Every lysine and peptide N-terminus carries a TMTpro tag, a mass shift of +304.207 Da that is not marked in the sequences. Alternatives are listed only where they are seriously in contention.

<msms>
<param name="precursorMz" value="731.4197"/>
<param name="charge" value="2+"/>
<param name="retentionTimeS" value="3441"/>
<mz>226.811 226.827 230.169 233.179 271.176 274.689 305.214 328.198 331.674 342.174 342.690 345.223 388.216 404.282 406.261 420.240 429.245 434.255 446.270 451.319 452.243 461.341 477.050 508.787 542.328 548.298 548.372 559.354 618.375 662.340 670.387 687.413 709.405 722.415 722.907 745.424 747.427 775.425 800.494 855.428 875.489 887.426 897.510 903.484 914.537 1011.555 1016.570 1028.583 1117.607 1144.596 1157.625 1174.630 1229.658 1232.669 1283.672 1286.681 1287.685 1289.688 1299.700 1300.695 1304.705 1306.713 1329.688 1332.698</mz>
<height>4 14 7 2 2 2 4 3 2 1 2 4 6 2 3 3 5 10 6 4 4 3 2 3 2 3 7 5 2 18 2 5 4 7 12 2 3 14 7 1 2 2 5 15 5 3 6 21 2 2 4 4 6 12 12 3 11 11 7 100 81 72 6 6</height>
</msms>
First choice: ENNIQLTGLR 0.99
Mass error: -1.6 ppm
Explained intensity: 30%
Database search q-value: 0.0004
Protein match: AMP-ligase (Bd3151, Q6MIK4)
Stretches of unproven order: L9-R10
Marked peaks:
- 1028.583: y9
- 662.340: b3
- 903.484: b5
- 775.425: b4
- 722.907: precursor-NH3^2+
- 434.255: b1
- 722.415: precursor-H2O^2+
- 800.494: y7
- 1016.570: b6
- 446.270: y4
- 914.537: y8
- 429.245: y4-NH3
- 559.354: y5
- 897.510: y8-NH3
- 687.413: y6
- 305.214: intact tag
- 1174.630: b8
- 345.223: y3
- 1011.555: y9-NH3
- 747.427: a4
- 548.298: b2
- 406.261: a1
- 328.198: y3-NH3
- 1117.607: b7
- 875.489: a5
- 542.328: y5-NH3
- 271.176: y2-NH3
- 670.387: y6-NH3
- 342.174: internal-NNI

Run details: The sample originates from Bdellovibrio bacteriovorus HD100. Recorded for this sample: strain: HD100 and K-12 MG1655; material: cell pellet; genotype: wild type; medium: Ca/HEPES buffer. Proteolytic enzyme: trypsin. Spectra from Orbitrap Fusion Lumos.